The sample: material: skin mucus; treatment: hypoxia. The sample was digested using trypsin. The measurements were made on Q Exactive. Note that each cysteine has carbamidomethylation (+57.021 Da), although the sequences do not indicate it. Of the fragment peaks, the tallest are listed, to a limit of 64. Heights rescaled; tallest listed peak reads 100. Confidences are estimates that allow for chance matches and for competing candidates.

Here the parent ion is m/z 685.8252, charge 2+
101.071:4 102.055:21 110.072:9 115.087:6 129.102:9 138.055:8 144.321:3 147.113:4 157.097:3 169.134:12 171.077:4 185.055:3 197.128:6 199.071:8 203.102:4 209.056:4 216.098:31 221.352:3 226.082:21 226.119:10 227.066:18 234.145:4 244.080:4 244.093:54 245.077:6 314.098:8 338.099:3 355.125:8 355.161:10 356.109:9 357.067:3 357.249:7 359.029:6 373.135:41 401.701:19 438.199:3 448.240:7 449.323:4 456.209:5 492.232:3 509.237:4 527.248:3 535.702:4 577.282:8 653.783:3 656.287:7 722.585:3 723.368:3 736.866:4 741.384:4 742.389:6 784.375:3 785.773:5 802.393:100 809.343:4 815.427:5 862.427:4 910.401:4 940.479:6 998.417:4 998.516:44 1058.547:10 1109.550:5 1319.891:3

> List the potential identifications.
{"NEEPVPQETAEK": "confident"}

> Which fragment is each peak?
101.071 = immonium Q, 102.055 = immonium E, 129.102 = y1-H2O+, 147.113 = y1+, 169.134 = internal-PV-CO, 197.128 = internal-PV, 216.098 = a2+, 226.082 = b2-H2O+, 226.119 = internal-PQ, 227.066 = b2-NH3+, 244.093 = b2+, 355.125 = b3-H2O+, 355.161 = internal-PQE, 356.109 = b3-NH3+, 373.135 = b3+, 401.701 = y7++, 448.240 = y4+, 456.209 = internal-PQET, 527.248 = internal-PQETA, 577.282 = y5+, 656.287 = internal-PQETAE, 802.393 = y7+, 998.516 = y9+, 1109.550 = y10-H2O+

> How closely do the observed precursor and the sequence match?
The computed m/z is 685.8253; the error is therefore -0.2 ppm.

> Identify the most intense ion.
At m/z 802.393: y7+, corresponding to the last 7 residues (PQETAEK), charge 1+.

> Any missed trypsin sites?
None were missed.

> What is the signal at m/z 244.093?
The ion at m/z 244.093 is b2+, corresponding to the first 2 residues (NE), charge 1+.